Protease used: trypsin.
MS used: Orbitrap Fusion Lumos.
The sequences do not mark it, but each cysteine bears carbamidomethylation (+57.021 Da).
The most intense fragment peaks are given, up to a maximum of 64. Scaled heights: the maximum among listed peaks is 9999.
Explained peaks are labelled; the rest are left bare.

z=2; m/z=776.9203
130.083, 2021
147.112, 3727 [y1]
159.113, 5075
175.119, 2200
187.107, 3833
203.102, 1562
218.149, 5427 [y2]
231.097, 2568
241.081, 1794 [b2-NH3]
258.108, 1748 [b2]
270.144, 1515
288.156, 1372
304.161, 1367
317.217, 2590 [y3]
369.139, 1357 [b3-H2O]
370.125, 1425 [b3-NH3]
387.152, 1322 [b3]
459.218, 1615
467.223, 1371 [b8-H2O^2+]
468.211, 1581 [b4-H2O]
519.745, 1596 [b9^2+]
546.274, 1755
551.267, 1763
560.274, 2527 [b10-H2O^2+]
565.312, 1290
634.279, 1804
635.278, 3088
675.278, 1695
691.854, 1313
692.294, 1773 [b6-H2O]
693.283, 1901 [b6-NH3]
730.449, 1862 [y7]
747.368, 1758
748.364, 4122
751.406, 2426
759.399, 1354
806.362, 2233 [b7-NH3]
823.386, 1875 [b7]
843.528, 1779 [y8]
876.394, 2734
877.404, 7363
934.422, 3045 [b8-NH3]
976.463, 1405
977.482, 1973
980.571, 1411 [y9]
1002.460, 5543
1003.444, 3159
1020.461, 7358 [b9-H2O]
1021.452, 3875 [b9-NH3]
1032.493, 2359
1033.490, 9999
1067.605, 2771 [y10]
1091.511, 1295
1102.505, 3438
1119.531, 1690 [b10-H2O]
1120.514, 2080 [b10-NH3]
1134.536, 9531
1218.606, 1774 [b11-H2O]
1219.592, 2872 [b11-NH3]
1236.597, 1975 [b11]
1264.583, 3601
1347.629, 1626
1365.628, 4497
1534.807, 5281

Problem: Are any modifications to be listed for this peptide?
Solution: None.

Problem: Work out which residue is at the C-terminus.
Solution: Lysine (K)

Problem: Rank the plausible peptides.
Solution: QEEVSHIQSVVVAK
ID confidence: very strong
Lower-ranked matches: n/a

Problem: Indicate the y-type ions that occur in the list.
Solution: y1, y2, y3, y7, y8, y9 and y10.